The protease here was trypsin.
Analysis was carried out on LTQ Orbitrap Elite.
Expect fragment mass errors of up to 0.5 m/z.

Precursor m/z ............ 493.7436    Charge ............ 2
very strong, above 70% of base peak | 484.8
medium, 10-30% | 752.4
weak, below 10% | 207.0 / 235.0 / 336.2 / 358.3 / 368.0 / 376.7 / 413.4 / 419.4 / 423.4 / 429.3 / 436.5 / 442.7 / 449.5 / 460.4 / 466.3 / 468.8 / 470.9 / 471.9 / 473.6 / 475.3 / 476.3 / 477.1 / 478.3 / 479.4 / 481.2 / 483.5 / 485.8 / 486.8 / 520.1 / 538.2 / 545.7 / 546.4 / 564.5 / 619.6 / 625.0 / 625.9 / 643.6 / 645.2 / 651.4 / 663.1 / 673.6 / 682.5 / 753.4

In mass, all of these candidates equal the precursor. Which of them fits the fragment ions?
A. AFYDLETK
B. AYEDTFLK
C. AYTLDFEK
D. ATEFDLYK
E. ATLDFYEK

C fits best. Tally of matched b and y ions: 0 for A, 4 for B, 9 for C, 4 for D and 0 for E.

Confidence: 0.90
Peak labels: a2 (207.0), b2 (235.0), b3 (336.2), y3 (423.4), parent-H2O^2+ (484.8), y5 (651.4), y6 (752.4), y6 isotope (753.4)